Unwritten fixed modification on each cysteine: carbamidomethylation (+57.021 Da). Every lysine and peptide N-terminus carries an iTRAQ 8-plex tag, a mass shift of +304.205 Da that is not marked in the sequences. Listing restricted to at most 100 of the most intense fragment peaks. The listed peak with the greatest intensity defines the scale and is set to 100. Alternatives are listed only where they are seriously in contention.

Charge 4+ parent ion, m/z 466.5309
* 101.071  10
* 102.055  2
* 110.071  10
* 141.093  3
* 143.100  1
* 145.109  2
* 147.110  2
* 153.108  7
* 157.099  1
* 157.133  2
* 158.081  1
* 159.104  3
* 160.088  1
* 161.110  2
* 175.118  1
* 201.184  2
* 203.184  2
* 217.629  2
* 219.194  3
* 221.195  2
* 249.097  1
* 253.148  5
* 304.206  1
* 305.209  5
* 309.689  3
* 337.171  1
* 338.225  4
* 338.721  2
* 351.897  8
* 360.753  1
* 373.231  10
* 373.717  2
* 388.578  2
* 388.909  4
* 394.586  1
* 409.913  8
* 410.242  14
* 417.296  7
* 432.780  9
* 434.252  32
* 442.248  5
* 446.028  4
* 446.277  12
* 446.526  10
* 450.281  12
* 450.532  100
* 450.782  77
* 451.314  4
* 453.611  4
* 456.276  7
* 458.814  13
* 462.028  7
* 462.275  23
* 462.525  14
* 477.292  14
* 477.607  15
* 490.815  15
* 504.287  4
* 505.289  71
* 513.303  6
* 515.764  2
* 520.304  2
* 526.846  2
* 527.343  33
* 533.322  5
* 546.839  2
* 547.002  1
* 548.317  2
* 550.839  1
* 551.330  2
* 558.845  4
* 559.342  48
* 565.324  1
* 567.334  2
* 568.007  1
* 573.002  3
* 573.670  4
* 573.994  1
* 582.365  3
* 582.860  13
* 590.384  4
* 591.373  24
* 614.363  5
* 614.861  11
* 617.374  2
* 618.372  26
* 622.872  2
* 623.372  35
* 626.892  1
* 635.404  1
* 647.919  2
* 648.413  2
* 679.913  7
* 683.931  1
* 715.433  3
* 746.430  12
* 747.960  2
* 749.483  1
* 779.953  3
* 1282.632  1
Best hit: EAIQHM(+15.99)IIRK
Confidence: 0.99
Theoretical neutral mass: 1862.1021 Da | Precursor mass error: -4.1 ppm | Bond coverage: 8 of 9 | Neutral mass: 1862.094 Da
Assigned peaks: immonium Q 101.071, immonium E 102.055, immonium H 110.071, whole tag 305.209, y3++ 360.753, y6+++ 373.231, y4++ 417.296, b1 434.252, b5++ 442.248, parent-CH4SO++++ 450.532, parent-CH4SO++++ M+1 450.782, y1 451.314, y8+++ 453.611, y5-CH4SO++ 458.814, parent-H2O++++ 462.028, parent-NH3++++ 462.275, parent-NH3++++ M+1 462.525, y9+++ 477.292, y5++ 490.815, b2 505.289, b6++ 515.764, y6-CH4SO++ 527.343, y6++ 559.342, a3 590.384, y7-CH4SO++ 591.373, y7-NH3++ 614.861, b3 618.372, y7++ 623.372, y8++ 679.913, y9++ 715.433, b4 746.430

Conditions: Sample origin: Phaeodactylum tricornutum. The sample: material: cells. The digesting enzyme was trypsin. The mass spectrometer used for acquisition was LTQ Orbitrap Velos.